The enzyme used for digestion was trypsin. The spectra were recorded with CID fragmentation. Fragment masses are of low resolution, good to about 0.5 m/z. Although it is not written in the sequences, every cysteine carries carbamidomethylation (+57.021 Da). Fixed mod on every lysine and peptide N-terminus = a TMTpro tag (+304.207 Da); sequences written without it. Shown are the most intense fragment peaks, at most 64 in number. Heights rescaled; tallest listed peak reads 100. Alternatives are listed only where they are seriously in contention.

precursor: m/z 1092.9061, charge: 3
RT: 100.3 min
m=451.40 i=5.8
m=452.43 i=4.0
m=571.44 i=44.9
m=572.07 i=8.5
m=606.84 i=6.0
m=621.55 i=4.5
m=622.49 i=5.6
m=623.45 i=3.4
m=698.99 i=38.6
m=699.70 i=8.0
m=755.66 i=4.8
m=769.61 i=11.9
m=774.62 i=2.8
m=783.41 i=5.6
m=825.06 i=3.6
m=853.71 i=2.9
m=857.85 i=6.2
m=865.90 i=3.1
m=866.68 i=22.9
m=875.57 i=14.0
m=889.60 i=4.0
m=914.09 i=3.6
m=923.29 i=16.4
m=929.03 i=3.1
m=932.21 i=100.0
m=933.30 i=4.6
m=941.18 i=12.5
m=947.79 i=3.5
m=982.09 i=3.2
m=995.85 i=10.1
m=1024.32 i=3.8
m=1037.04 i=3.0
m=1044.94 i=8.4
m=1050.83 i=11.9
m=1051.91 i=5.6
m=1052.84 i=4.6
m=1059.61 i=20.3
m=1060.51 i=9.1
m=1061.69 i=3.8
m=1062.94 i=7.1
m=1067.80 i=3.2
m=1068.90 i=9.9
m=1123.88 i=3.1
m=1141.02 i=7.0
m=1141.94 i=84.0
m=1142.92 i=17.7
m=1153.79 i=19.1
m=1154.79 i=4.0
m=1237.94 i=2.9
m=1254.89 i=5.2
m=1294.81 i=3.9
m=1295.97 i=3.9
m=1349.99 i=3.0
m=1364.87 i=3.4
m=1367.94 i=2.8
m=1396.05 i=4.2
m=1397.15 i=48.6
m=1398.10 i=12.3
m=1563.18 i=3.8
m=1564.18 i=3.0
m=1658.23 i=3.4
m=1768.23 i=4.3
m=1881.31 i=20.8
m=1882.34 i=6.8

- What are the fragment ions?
  932.21 b15-H2O^2; 1141.94 y9; 1397.15 y12; 571.44 y9^2; 698.99 y12^2; 866.68 b4; 1881.31 b15; 1059.61 b18-H2O^2; 1153.79 b7; 1142.92 y9 isotope; 875.57 b14-H2O^2; 941.18 b15^2; 1398.10 y12 isotope; 769.61 b3; 995.85 b5; 1068.90 b18^2; 1044.94 y8; 1062.94 y20^2; 1882.34 b15 isotope; 1254.89 y24^2; 755.66 y13^2; 621.55 y3; 1154.79 b7 isotope; 1024.32 b17-H2O^2; 947.79 y7; 1364.87 b9; 1123.88 y9-H2O

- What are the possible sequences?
  WDYPEGTPNGGSTTLPSAPPPASAGLK - very strong, 99%

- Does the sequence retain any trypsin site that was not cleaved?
  No site was missed.

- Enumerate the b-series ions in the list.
  b3, b4, b5, b7, b9, b15 and b18.

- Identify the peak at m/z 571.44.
  At m/z 571.44: y9^2, corresponding to the last 9 residues (PPPASAGLK), charge 2+.